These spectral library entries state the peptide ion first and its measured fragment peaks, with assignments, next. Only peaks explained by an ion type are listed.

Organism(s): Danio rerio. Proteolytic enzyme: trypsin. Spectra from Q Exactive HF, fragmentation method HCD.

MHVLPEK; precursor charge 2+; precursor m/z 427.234
147.113	100	y1
269.108	74	b2
361.713	61	y6^2+
368.176	48	b3
373.209	92	y3
486.291	30	y4
585.364	34	y5
Probability correct: 98%

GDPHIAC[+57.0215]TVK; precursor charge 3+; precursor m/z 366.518
145.061	47	a2
147.113	50	y1
173.055	59	b2
414.723	100	y7^2+
463.251	87	y8^2+
578.297	63	y5
691.379	69	y6
Probability correct: 99%

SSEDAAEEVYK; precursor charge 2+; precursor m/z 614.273
147.076	45	a2
147.113	19	y1
157.061	27	b2-H2O
175.072	44	b2
189.086	12	internal-SE-CO
199.071	16	internal-SE-H2O
201.085	11	internal-AE
201.123	13	internal-EV-CO
217.082	12	internal-SE
227.068	15	internal-ED-H2O
229.118	18	internal-EV
245.078	20	internal-ED
258.110	14	internal-DAA
286.104	24	b3-H2O
310.177	41	y2
332.107	14	internal-SED
409.244	18	y3
419.141	20	b4
538.288	27	y4
667.328	49	y5
738.365	96	y6
809.406	73	y7
924.436	100	y8
1035.464	12	y9-H2O
1053.473	65	y9
Probability correct: 99%

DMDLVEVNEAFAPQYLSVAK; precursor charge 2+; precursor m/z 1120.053
147.113	9	y1
218.150	11	y2
229.119	10	internal-DL
247.075	10	b2
328.187	13	internal-DLV
342.201	8	internal-LVE
362.102	58	b3
404.251	23	y4
447.191	14	a4
475.186	45	b4
502.267	8	internal-PQYL
574.255	22	b5
703.299	35	b6
802.365	20	b7
905.510	100	y8
959.524	12	y9-NH3
976.546	52	y9
1123.611	52	y10
1194.646	46	y11
1323.687	15	y12
1437.739	61	y13
1536.811	29	y14
1648.814	10	y15-NH3
1665.840	42	y15
Probability correct: 99%